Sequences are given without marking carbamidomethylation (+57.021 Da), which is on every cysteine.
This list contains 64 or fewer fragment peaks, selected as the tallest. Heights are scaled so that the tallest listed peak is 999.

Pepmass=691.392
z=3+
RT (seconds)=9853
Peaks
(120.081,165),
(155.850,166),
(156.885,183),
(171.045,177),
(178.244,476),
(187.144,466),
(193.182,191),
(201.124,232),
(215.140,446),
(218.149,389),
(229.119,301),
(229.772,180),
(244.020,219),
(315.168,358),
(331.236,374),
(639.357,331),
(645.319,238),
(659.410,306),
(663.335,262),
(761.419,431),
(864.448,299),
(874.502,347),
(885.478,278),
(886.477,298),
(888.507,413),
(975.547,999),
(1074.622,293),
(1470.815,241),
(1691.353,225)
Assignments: {"187.144": "int(TI-CO)", "201.124": "y(2)-NH3", "215.140": "int(TI)", "218.149": "y(2)", "229.119": "int(LD)", "315.168": "b(3)", "331.236": "y(3)", "639.357": "b(6)-H2O", "659.410": "y(6)", "885.478": "b(8)", "886.477": "b(8) M+1", "888.507": "y(8)", "975.547": "y(9)", "1074.622": "y(10)"}
Peptide: NSIQTILDLVSTQQSILAK (confidence 0.90)
Modified residues: none | Calculated mass: 2071.1525 Da | Bond coverage: 8 of 18 | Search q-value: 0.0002 | Organism: Caenorhabditis elegans | Measured neutral mass: 2071.154 Da

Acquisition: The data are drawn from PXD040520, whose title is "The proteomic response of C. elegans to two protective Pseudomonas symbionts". Source species: Caenorhabditis elegans. Sample conditions: material: whole body; genotype: wild type; treatment: Pseudomonas lurida MYb11; time: 12 h post L4 (young adult); medium: peptone-free medium plates. Protease: trypsin. The instrument was Orbitrap Fusion Lumos, and the fragmentation method was HCD.